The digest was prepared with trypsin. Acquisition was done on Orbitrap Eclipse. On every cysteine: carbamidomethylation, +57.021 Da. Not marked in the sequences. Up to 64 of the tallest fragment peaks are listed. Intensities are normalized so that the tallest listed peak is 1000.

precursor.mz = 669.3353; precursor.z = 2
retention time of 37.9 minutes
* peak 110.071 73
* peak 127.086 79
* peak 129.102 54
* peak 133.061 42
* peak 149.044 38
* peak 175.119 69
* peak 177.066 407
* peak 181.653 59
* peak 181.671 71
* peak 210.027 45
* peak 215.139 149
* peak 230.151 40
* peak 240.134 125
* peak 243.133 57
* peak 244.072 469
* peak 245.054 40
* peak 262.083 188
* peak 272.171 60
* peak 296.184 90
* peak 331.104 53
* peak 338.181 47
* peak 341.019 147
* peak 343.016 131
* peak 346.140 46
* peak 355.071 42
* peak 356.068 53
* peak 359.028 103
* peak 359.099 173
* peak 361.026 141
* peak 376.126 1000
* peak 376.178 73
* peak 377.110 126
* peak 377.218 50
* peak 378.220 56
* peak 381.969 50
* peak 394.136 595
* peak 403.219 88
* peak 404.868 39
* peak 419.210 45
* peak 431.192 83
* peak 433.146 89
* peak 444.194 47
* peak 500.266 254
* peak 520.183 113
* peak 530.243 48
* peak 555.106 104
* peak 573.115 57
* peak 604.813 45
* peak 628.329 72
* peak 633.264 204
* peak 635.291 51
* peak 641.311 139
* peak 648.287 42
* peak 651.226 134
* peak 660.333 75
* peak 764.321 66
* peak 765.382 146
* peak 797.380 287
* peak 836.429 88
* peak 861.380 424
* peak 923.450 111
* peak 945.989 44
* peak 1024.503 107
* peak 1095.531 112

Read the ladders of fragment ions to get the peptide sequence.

Precursor record: m/z 669.3353 | charge 2+ | neutral mass 1336.656 Da.

The y ladder begins at 19.018 (water plus a proton) and is read from the C-terminus:
y1 175.119: +156.101 = R
y2 272.171: +97.052 = P
y3 403.219: +131.048 = M
y4 500.266: +97.047 = P
y5 628.329: +128.063 = Q
y6 765.382: +137.053 = H
y7 836.429: +71.047 = A
y8 923.450: +87.021 = S
y9 1024.503: +101.053 = T
y10 1095.531: +71.028 = A
The whole peptide (MH+) lies 242.13 above the last y ion, matching possibly E + L/I, or K + N

That gives (242.13 Da)ATSAHQPMPR; these steps do not settle the rest.

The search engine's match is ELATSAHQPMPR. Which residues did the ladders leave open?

Gap 242.13 -> EL (242.127)
Total: 1336.656 Da calculated, 1336.656 Da from the precursor.

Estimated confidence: confident, 99%
Identified fragments:
- y1, 175.119
- y2, 272.171
- y3, 403.219
- y4, 500.266
- y5, 628.329
- y6, 765.382
- y7, 836.429
- y8, 923.450
- y9, 1024.503
- y10, 1095.531
- y11 2+, 604.813
- b2, 243.133
- a2, 215.139
- prec-H2O 2+, 660.333
- H immonium, 110.071